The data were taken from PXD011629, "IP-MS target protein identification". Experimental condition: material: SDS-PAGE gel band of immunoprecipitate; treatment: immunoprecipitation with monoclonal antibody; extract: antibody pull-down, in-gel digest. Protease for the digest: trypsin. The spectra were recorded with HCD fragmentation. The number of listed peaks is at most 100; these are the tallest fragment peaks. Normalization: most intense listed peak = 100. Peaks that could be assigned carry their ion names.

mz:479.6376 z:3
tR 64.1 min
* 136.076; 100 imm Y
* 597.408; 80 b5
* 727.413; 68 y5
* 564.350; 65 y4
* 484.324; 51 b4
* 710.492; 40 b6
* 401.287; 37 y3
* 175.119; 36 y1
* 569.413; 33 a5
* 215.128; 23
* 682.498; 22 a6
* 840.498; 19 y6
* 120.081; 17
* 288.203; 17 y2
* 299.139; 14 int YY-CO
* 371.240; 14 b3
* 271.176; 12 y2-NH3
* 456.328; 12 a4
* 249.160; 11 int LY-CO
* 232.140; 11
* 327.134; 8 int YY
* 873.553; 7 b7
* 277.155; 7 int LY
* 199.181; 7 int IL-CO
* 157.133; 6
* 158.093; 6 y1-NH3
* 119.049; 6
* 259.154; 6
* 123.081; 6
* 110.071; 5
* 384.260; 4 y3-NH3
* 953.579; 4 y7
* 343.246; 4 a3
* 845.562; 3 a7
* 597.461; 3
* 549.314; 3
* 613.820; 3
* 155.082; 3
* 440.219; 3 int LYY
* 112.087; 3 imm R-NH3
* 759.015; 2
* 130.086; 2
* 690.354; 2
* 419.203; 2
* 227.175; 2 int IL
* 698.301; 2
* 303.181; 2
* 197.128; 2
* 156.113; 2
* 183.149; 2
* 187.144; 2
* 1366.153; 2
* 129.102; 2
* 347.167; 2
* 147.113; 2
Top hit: RTILLLYYLLR (0.99)
Modified residues: none
Share of listed intensity explained: 85%
Protein match: Peroxisomal membrane protein PEX16 (PEX16, Q9Y5Y5)
Taxon: Homo sapiens
Neutral mass: 1435.891 Da